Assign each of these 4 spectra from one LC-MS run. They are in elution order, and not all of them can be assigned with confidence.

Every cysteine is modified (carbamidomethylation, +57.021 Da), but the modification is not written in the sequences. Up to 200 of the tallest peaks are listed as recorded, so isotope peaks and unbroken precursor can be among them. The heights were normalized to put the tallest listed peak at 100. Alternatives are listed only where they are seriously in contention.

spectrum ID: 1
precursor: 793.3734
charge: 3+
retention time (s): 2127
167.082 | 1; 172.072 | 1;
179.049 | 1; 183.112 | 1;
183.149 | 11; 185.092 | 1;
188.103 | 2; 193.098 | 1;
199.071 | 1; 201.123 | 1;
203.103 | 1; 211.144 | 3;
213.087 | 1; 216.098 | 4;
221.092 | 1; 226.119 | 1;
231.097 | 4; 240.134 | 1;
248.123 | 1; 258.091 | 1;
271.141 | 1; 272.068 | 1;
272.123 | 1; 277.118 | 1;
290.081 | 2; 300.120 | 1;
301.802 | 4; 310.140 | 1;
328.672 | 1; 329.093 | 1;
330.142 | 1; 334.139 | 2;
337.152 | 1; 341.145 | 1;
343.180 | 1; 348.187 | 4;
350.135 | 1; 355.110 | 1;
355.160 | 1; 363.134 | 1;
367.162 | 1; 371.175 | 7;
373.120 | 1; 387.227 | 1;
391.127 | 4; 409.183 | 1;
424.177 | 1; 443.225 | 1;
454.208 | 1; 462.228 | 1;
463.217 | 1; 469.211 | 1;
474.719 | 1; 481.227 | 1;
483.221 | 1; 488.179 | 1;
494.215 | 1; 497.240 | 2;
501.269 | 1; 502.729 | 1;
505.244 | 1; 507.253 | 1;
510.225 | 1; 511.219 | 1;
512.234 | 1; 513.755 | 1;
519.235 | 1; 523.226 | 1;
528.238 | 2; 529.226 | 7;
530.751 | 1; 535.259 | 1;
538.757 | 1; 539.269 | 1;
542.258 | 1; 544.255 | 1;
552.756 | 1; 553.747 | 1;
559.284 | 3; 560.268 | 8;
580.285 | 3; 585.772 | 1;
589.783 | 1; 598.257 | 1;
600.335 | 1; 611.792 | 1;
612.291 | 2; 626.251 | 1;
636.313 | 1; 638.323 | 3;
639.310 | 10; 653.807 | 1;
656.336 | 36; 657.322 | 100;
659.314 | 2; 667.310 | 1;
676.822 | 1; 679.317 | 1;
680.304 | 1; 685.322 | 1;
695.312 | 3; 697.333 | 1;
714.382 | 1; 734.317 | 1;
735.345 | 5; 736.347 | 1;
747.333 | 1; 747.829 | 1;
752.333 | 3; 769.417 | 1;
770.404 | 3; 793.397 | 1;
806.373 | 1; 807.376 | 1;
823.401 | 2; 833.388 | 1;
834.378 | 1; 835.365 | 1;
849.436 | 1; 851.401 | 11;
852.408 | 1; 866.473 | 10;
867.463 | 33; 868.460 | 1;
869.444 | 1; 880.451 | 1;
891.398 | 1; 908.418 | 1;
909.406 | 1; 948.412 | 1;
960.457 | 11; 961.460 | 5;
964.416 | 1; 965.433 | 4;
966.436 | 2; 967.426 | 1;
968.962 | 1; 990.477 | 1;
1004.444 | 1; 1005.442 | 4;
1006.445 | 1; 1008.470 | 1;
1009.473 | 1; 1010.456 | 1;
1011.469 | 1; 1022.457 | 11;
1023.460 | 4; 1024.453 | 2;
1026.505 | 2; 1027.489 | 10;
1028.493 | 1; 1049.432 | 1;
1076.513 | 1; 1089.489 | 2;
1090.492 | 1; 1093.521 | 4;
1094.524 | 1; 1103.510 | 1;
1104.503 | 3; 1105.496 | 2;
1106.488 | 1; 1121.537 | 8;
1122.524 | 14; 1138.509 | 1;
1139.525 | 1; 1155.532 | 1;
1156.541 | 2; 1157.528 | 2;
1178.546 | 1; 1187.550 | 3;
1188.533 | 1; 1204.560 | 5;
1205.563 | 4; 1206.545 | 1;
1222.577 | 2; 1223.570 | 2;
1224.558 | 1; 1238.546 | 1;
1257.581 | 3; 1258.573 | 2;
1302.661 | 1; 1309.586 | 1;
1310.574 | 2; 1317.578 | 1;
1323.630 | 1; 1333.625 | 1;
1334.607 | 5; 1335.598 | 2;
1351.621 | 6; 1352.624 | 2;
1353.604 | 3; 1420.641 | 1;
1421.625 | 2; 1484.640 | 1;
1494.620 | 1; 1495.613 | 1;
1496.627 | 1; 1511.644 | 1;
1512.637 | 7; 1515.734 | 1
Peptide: NTNIHDGVNGVTECPIPPN(deam)GGSK, probability 70%
Identified fragments:
internal NG: 172.072
internal VT-18: 183.112
internal PI-28: 183.149
internal PN(deam)-28: 185.092
a2: 188.103
b2-17: 199.071
internal VT: 201.123
internal TE-28: 203.103
internal PI: 211.144
internal PN(deam): 213.087
b2: 216.098
internal TE: 231.097
internal CP: 258.091
internal GVN: 271.141
internal EC-18: 272.068
y6-17^2+: 272.123
internal EC: 290.081
internal PPN(deam): 310.140
b3: 330.142
y4: 348.187
internal PPN(deam)G: 367.162
internal CPI: 371.175
internal TEC-18: 373.120
internal TEC: 391.127
internal HDGV: 409.183
b4: 443.225
y5: 463.217
b9-17^2+: 474.719
b9^2+: 483.221
internal TECP: 488.179
b10-18^2+: 502.729
y10-18^2+: 505.244
y6-18: 542.258
b11-17^2+: 552.756
y6: 560.268
b5: 580.285
b12^2+: 611.792
y7-18: 639.310
y7: 657.322
b13-18^2+: 667.310
b6: 695.312
b7-18: 734.317
b14-18^2+: 747.333
b7: 752.333
y8: 770.404
a8: 823.401
b8-18: 833.388
b8-17: 834.378
y9-18: 849.436
b8: 851.401
b8 isotope: 852.408
y9: 867.463
y9 isotope: 868.460
y18-17^2+: 891.398
b9-17: 948.412
b9: 965.433
b9 isotope: 966.436
b10-18: 1004.444
b10-17: 1005.442
b10-17 isotope: 1006.445
y10-17: 1010.456
b10: 1022.457
b10 isotope: 1023.460
y10: 1027.489
y10 isotope: 1028.493
b11-18: 1103.510
b11-17: 1104.503
b11: 1121.537
y11-18: 1138.509
y11: 1156.541
b12-18: 1204.560
b12-18 isotope: 1205.563
b12: 1222.577
b12 isotope: 1223.570
y12: 1257.581
y12 isotope: 1258.573
a13: 1323.630
b13-18: 1333.625
b13-17: 1334.607
b13: 1351.621
b13 isotope: 1352.624
b14-17: 1494.620
b14-17 isotope: 1495.613
b14-17 2nd isotope: 1496.627
b14: 1511.644

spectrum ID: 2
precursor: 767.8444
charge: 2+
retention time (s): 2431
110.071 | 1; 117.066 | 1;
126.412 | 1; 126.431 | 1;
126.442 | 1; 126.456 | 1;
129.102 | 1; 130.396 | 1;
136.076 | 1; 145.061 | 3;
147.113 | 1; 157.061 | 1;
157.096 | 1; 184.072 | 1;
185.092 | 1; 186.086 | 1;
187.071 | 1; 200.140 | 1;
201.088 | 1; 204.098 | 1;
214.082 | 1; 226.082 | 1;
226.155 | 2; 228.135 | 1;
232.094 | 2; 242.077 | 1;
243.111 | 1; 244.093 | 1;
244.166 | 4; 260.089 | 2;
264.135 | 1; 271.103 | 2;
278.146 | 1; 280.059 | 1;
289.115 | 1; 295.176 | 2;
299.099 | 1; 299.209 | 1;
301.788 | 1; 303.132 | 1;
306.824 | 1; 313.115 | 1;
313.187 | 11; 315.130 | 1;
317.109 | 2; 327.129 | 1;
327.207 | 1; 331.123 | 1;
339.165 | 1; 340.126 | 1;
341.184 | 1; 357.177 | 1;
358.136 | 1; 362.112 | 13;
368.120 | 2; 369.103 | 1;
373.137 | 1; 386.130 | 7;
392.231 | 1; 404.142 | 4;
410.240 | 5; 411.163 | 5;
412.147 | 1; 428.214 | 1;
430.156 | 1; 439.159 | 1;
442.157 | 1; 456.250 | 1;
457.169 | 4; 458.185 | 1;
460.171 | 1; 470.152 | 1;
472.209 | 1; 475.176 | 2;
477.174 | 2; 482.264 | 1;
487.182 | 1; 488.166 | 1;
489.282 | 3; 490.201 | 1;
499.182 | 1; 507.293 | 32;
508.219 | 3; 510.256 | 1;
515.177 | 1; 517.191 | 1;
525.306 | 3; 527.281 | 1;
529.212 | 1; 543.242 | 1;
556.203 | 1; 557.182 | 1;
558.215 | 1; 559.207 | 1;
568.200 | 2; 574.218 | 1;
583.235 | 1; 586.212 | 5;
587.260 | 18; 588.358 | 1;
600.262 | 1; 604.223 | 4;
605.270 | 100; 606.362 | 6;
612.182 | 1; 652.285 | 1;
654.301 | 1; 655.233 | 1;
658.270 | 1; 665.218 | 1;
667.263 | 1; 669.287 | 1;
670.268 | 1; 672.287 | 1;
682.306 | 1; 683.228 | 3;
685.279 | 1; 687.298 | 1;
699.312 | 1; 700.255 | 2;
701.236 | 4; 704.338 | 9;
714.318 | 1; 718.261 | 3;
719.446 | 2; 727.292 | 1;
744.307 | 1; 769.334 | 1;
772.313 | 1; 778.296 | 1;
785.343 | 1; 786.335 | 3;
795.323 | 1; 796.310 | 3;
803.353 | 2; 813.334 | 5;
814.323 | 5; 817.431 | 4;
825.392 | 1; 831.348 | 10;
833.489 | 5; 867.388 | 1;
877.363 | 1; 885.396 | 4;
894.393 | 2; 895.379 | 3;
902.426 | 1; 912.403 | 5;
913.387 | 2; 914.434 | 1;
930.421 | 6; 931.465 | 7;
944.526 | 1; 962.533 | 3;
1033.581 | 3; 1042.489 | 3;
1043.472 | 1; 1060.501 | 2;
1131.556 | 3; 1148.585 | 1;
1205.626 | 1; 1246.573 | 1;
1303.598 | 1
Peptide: SGSGDAENLVPPS(ph)PK, probability 99%
Precursor mass error: +2.0 ppm
Cleavages seen: 13 of 14
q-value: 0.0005
Order taken from the database: S1-G2
Identified fragments:
a2: 117.066
y1-18: 129.102
b2: 145.061
y1: 147.113
internal DA: 187.071
internal NL-28: 200.140
internal AE: 201.088
a3: 204.098
b3-18: 214.082
internal EN-18: 226.082
y2-18: 226.155
internal NL: 228.135
b3: 232.094
internal SGD-18: 242.077
internal EN: 244.093
y2: 244.166
internal SGD: 260.089
b4-18: 271.103
b4: 289.115
y3-98: 313.187
internal AEN: 315.130
internal GSGD: 317.109
internal SGDA: 331.123
internal ENL-18: 339.165
internal ENL: 357.177
internal PPS(ph): 362.112
internal GDAE: 373.137
b5-18: 386.130
b5: 404.142
y4-98: 410.240
y3: 411.163
internal AENL: 428.214
internal DAEN: 430.156
internal ENLV: 456.250
b6-18: 457.169
b6: 475.176
y4-18: 490.201
y5-98: 507.293
y4: 508.219
b7-18: 586.212
y5-18: 587.260
b7: 604.223
y5: 605.270
y6-98: 606.362
y13-17^2+: 687.298
b8-18: 700.255
b8-17: 701.236
y6: 704.338
b8: 718.261
y7-98: 719.446
a9: 803.353
b9-18: 813.334
b9-17: 814.323
y7: 817.431
b9: 831.348
y8-98: 833.489
a10: 902.426
b10-18: 912.403
b10-17: 913.387
y8-17: 914.434
b10: 930.421
y8: 931.465
y9-98: 962.533
y10-98: 1033.581
y9-18: 1042.489
y9-17: 1043.472
y9: 1060.501
y10: 1131.556
y11-98: 1148.585
y12-98: 1205.626
y11: 1246.573
y12: 1303.598

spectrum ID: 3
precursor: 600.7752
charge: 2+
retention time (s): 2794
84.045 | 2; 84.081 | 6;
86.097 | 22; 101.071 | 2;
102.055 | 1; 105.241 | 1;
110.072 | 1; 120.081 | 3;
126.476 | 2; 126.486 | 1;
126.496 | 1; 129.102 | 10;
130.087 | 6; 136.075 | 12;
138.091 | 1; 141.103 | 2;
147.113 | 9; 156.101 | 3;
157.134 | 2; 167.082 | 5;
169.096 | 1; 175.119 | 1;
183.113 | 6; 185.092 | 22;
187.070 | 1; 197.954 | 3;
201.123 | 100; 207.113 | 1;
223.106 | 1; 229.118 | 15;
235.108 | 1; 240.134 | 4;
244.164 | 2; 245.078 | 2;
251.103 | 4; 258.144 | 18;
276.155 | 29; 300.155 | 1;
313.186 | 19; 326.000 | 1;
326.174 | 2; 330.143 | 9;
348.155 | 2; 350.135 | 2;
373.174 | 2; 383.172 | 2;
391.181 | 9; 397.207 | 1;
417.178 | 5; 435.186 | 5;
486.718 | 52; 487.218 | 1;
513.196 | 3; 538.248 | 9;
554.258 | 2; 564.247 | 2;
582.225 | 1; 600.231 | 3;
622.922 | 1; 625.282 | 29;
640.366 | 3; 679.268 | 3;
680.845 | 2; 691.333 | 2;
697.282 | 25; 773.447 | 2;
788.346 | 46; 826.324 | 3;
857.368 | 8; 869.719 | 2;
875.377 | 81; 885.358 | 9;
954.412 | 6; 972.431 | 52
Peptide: DLPSYSFDEK, probability 99%
Precursor mass error: +1.0 ppm
Cleavages seen: 8 of 9
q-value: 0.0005
Order taken from the database: D1-L2
Identified fragments:
immonium E-18: 84.045
immonium K-17: 84.081
immonium L/I: 86.097
immonium E: 102.055
immonium F: 120.081
y1-18: 129.102
y1-17: 130.087
immonium Y: 136.075
y1: 147.113
internal PS-18: 167.082
internal PS: 185.092
a2: 201.123
internal SF-28: 207.113
internal SY-28: 223.106
b2: 229.118
internal SF: 235.108
internal DE: 245.078
internal SY: 251.103
y2-18: 258.144
y2: 276.155
b3: 326.174
internal PSY-18: 330.143
internal PSY: 348.155
internal SFD: 350.135
y3-18: 373.174
y3: 391.181
internal PSYS: 435.186
y8^2+: 486.718
y8^2+ isotope: 487.218
internal YSFD: 513.196
y4: 538.248
y5: 625.282
internal PSYSFD: 697.282
y6: 788.346
y7-18: 857.368
y7: 875.377
y8-18: 954.412
y8: 972.431

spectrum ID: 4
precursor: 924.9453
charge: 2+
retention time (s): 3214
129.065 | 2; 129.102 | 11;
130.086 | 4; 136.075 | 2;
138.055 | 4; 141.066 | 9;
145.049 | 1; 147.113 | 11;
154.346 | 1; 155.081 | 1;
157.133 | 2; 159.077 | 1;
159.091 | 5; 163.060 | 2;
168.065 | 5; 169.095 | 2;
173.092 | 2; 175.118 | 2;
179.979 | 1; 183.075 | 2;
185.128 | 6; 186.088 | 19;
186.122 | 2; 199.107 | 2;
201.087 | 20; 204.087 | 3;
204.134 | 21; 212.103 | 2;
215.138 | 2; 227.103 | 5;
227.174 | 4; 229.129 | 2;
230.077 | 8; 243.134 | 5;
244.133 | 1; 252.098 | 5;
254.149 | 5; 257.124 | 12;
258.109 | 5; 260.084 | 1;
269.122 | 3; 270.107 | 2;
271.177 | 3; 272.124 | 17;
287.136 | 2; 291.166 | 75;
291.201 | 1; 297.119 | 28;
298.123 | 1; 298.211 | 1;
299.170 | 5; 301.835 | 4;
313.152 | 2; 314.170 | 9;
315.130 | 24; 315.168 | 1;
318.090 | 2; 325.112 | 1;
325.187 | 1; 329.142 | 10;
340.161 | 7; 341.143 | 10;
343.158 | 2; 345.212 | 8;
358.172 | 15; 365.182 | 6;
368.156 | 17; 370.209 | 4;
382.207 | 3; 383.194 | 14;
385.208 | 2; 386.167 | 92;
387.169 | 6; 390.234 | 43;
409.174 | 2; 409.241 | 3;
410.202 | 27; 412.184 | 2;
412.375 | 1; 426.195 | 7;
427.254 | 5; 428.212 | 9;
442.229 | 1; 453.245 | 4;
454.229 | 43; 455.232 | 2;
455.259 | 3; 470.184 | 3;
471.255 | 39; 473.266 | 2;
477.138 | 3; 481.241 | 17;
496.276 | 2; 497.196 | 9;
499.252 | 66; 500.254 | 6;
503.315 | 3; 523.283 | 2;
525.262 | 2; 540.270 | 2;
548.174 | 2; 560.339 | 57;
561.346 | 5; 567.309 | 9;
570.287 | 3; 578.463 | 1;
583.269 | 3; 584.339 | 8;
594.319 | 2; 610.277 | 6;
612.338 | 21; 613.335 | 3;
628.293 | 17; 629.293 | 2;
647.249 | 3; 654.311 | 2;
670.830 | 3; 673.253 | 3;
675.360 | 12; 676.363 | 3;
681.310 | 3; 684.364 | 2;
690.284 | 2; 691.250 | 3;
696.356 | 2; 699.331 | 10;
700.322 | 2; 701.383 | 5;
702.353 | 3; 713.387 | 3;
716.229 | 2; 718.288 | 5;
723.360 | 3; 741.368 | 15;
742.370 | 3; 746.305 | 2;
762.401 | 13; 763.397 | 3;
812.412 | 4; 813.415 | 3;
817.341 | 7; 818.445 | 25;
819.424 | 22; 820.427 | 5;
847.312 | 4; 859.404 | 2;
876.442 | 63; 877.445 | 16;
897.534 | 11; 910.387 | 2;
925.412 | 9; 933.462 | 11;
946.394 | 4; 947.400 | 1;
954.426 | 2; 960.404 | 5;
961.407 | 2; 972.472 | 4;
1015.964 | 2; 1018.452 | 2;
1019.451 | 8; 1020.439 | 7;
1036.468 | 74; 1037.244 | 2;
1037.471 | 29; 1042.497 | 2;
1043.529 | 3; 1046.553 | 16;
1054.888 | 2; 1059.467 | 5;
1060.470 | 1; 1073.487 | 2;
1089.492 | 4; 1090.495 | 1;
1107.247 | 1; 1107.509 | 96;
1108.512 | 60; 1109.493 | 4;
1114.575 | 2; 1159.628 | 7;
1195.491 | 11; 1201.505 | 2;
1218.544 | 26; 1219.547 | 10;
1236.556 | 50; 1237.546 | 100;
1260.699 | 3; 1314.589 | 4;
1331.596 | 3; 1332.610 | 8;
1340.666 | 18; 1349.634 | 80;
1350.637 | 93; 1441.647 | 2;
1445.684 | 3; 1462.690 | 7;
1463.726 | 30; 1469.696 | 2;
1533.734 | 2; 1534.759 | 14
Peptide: GGAEAILEACGGSDGLVSGK via the M+1 peak, probability 99%
Cleavages seen: 17 of 19
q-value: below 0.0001
Order taken from the database: G1-A3
Identified fragments:
internal GA: 129.065
y1-18: 129.102
y1-17: 130.086
y1: 147.113
internal AI-28: 157.133
internal AE-28: 173.092
internal AE-18: 183.075
internal AI: 185.128
b3: 186.088
y2-18: 186.122
internal AE: 201.087
y2: 204.134
internal LE-28: 215.138
internal IL: 227.174
internal LE: 243.134
internal GAE: 258.109
internal AEA: 272.124
a4: 287.136
y3: 291.166
b4-18: 297.119
b4-18 isotope: 298.123
internal AIL: 298.211
internal EAI: 314.170
b4: 315.130
internal GAEA: 329.142
a5: 358.172
b5-18: 368.156
internal AEAI: 385.208
b5: 386.167
b5 isotope: 387.169
y4: 390.234
internal EAIL: 427.254
a6: 471.255
b6-18: 481.241
b6: 499.252
b6 isotope: 500.254
y5: 503.315
y6: 560.339
y6 isotope: 561.346
a7: 584.339
b7-18: 594.319
b7: 612.338
y7: 675.360
y7 isotope: 676.363
a8: 713.387
b8-18: 723.360
b8: 741.368
b8 isotope: 742.370
y8: 762.401
b9: 812.412
b9 isotope: 813.415
y9: 819.424
y9 isotope: 820.427
y10-17: 859.404
y10: 876.442
y10 isotope: 877.445
b10-18: 954.426
y11-18: 1018.452
y11-17: 1019.451
y11: 1036.468
y11 isotope: 1037.471
y12-18: 1089.492
y12-18 isotope: 1090.495
y12: 1107.509
y12 isotope: 1108.512
y13-18: 1218.544
y13-18 isotope: 1219.547
y13: 1236.556
y14-17: 1332.610
y14: 1349.634
y14 isotope: 1350.637
y15-17: 1445.684

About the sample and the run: The sample was obtained from Sordaria macrospora. Proteogenomics study refining the genome annotation of the model fungus Sordaria macrospora by combining database searches, six-frame translation and de novo peptide sequencing. Wild-type mycelium was grown in different media (BMM, CM, SWG) and for different times (2 to 7 days) to cover developmental and physiological states, including detection of A-to-I RNA editing events. Conditions of this sample: strain: R19027 (wild type); genotype: wild type; genome: PRJNA391581; material: mycelium; time: 7 days; medium: BMM liquid medium; method: trypsin digestion, pH 8. Proteins were proteolysed with trypsin.